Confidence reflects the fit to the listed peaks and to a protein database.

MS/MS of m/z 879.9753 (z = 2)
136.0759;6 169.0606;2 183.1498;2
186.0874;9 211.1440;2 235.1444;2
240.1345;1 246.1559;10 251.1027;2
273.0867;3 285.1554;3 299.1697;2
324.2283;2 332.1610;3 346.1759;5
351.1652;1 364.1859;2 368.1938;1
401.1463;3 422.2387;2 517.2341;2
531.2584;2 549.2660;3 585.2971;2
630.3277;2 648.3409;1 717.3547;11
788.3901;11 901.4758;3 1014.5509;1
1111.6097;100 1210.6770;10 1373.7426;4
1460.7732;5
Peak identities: 246.1559 y2 +AR; 717.3547 y7; 788.3901 y8 +A; 901.4758 y9 +I; 1014.5509 y10 +L; 1111.6097 y11 +P; 1373.7426 y13 +YV; 1460.7732 y14 +S; 186.0874 b2 +GQ; 299.1697 b3 +L; 549.2660 b5 +SY; 648.3409 b6 +V; 1210.6770 b12; 169.0606 b2-NH3; 368.1938 b4-H2O; 531.2584 b5-H2O; 630.3277 b6-H2O; 183.1498 int. PL-CO; 211.1440 int. PL; 240.1345 int. APA; 251.1027 int. SY; 324.2283 int. PLI; 346.1759 int. LSY-H2O; 364.1859 int. LSY; 136.0759 immonium Y
Likeliest peptide: GQLSYVPLIAPATSDAR (confidence 99%)
Modifications: none; Formula: C78H127N21O25; Calculated mass: 1757.9312 Da; Explained intensity: 91%; Bond coverage: 11 of 16; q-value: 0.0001; Source protein: Tryptophan synthase (BJF96_g1272, A0A2J8E7Z8); Residues: 146-162; Organism: Verticillium dahliae

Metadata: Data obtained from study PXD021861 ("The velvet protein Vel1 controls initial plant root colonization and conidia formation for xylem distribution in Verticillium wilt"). Organism: Verticillium dahliae JR2. The study characterises the four velvet proteins of the plant-pathogenic fungus Verticillium dahliae (Vel1, Vel2, Vel3, Vos1) in development, secondary metabolism and tomato infection. For the proteomics part, GFP-tagged velvet proteins were affinity-purified from vegetative mycelium with GFP-Trap beads and compared with free GFP and wild-type controls to find interaction partners. Recorded for this sample: strain: JR2; material: mycelium; medium: potato dextrose medium; time: 72 h growth; extract: GFP-Trap affinity pull-down. Proteins were digested with trypsin. MS instrument: Q Exactive HF. Multiply charged fragments may be listed at their singly charged m/z, since the data were charge-deconvoluted.